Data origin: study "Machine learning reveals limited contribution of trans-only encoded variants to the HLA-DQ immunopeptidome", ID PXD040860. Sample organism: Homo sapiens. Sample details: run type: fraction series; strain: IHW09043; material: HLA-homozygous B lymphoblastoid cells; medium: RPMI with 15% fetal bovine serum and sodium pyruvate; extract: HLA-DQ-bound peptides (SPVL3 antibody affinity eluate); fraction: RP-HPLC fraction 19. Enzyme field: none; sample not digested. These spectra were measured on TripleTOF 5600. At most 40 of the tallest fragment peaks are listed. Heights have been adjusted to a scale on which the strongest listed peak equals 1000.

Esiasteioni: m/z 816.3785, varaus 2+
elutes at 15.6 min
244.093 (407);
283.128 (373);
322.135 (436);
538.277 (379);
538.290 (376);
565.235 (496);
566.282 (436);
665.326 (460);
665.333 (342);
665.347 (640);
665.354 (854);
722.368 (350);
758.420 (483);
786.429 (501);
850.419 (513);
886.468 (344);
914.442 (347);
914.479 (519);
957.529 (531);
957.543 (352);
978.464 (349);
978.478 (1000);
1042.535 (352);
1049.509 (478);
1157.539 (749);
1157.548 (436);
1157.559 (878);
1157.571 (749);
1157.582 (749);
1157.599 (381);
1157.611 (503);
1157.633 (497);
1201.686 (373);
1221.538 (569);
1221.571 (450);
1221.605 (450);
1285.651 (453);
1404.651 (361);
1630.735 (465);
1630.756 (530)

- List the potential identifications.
  YRM(+15.99)VVGGAQAGDAGTY
Est. probability: 99%

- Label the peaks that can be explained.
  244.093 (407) internal-AGD;
283.128 (373) y2;
322.135 (436) y3-18;
538.277 (379) a4;
538.290 (376) ?;
565.235 (496) y6-18;
566.282 (436) b4;
665.326 (460) ?;
665.333 (342) ?;
665.347 (640) b5;
665.354 (854) ?;
722.368 (350) b6;
758.420 (483) ?;
786.429 (501) b8-64;
850.419 (513) b8;
886.468 (344) ?;
914.442 (347) ?;
914.479 (519) b9-64;
957.529 (531) ?;
957.543 (352) ?;
978.464 (349) ?;
978.478 (1000) b9;
1042.535 (352) ?;
1049.509 (478) b10;
1157.539 (749) ?;
1157.548 (436) ?;
1157.559 (878) ?;
1157.571 (749) b12-64;
1157.582 (749) ?;
1157.599 (381) ?;
1157.611 (503) ?;
1157.633 (497) ?;
1201.686 (373) ?;
1221.538 (569) ?;
1221.571 (450) b12;
1221.605 (450) ?;
1285.651 (453) ?;
1404.651 (361) ?;
1630.735 (465) ?;
1630.756 (530) ?

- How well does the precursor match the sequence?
  Theory gives m/z 816.3778; the error is then +0.9 ppm.

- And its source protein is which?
  Immunoglobulin superfamily member 8 (IGSF8, Q969P0), residues 253 to 268.

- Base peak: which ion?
  The m/z 978.478 peak is b9, meaning the first 9 residues (YRMVVGGAQ), charge 1+.

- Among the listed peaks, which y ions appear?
  y2.